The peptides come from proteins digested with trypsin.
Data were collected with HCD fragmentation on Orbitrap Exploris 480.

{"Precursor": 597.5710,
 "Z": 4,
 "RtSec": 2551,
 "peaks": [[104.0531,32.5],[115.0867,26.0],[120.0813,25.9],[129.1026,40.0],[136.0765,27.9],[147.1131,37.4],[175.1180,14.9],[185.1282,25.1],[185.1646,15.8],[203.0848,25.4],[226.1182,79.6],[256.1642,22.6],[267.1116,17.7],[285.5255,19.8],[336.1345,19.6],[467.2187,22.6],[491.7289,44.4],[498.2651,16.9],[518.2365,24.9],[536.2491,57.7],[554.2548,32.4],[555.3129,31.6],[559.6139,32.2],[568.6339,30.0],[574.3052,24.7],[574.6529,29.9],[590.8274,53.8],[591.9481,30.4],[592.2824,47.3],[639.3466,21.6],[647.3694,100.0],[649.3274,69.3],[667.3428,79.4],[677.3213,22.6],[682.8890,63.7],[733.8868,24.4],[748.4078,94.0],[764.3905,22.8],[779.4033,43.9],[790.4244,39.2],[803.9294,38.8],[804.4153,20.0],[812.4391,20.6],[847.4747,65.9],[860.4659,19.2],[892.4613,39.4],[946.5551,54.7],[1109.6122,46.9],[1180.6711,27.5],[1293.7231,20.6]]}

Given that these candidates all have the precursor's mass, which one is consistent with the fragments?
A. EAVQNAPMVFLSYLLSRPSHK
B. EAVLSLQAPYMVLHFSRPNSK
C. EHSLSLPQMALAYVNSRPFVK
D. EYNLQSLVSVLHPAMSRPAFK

Best fit: C

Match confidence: 99%
Explained peaks:
104.0531 imm M
120.0813 imm F
129.1026 y1-H2O
136.0765 imm Y
147.1131 y1
185.1282 internal-AL
203.0848 internal-MA
226.1182 internal-PQ
256.1642 internal-ALA
267.1116 b2
336.1345 b3-H2O
467.2187 b4
536.2491 b5-H2O
554.2548 b5
555.3129 y9^2+
574.3052 y15^3+
590.8274 y10^2+
639.3466 a6
647.3694 y11^2+
649.3274 b6-H2O
667.3428 b6
682.8890 y12^2+
748.4078 y13^2+
764.3905 b7
803.9294 y14-NH3^2+
812.4391 y14^2+
847.4747 y7
892.4613 b8
946.5551 y8
1109.6122 y9
1293.7231 y11